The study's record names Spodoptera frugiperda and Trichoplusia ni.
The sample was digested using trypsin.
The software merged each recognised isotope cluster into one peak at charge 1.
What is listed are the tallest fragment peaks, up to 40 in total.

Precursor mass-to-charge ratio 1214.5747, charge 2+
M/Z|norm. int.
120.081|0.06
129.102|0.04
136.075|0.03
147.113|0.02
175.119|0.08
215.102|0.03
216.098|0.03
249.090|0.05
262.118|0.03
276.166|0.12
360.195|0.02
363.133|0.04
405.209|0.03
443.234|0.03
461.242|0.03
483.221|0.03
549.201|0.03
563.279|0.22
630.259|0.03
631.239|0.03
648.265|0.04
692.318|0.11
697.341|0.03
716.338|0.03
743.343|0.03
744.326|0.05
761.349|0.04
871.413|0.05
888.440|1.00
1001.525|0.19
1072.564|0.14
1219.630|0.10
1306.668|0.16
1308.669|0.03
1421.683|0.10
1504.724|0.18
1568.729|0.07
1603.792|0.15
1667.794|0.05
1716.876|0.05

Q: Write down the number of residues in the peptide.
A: The peptide has 22 residues.

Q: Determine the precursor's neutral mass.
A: (m/z − 1.00728) × 2 = 2427.135 Da.

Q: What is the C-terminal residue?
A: Arginine, symbol R.

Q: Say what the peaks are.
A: y1 +R = 175.119 | y2 +T = 276.166 | y3 +E = 405.209 | y5 +GT = 563.279 | y6 +E = 692.318 | y8 +PV = 888.440 | y9 +L = 1001.525 | y10 +A = 1072.564 | y11 +F = 1219.630 | y12 +S = 1306.668 | y13 +D = 1421.683 | y14 +M[+15.9949] = 1568.729 | y15 +V = 1667.794 | b2 +VD = 215.102 | b6 = 648.265 | b7 +I = 761.349 | y8-17 = 871.413 | y14-64 = 1504.724 | y15-64 = 1603.792 | y16-64 = 1716.876 | b5-18 = 483.221 | b6-18 = 630.259 | b6-17 = 631.239 | b7-18 = 743.343 | b7-17 = 744.326 | internal-NT = 216.098 | internal-TM[+15.9949] = 249.090 | internal-M[+15.9949]IV = 360.195 | internal-NTM[+15.9949] = 363.133 | internal-TM[+15.9949]IV = 461.242 | Imm-F = 120.081

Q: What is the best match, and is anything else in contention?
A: VDANTM[+15.9949]IVM[+15.9949]DSFALPVEGTETR, probability 99%

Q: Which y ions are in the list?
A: y1, y2, y3, y5, y6, y8, y9, y10, y11, y12, y13, y14 and y15.

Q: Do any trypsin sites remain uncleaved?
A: No, none.